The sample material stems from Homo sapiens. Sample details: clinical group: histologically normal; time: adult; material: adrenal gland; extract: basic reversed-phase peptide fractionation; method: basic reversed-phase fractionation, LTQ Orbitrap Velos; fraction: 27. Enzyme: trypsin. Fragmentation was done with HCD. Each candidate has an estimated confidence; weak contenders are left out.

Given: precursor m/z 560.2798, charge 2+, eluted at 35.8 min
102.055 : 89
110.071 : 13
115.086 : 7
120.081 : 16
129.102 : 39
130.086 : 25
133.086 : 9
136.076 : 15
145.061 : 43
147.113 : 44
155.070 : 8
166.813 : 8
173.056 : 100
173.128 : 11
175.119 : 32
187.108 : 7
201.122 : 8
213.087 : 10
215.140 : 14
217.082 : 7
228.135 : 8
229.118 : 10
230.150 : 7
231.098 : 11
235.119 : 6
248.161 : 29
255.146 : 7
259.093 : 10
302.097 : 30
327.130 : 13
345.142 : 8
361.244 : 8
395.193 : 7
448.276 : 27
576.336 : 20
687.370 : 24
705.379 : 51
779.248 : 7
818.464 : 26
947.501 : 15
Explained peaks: 147.113: y1 +K; 248.161: y2 +T; 361.244: y3 +L; 448.276: y4 +S; 576.336: y5 +Q; 705.379: y6 +E; 818.464: y7 +I; 947.501: y8 +E; 173.056: b1 +(carb)-E; 302.097: b2 +E; 129.102: y1-18; 130.086: y1-17; 230.150: y2-18; 687.370: y6-18; 145.061: a1; 173.128: int(SL-28); 201.122: int(SL); 215.140: int(LT); 327.130: int(EQS-18); 345.142: int(EQS); 102.055: Imm-E
Candidate: (carb)-EEIEQSLTK
P(correct): 99%
Competing matches: none close
Elemental formula: C46H78N12O20
Theoretical neutral mass: 1118.5455 Da
Precursor error: -0.4 ppm
Intensity explained: 76%
Bond coverage: 8 of 8
Observed mass: 1118.545 Da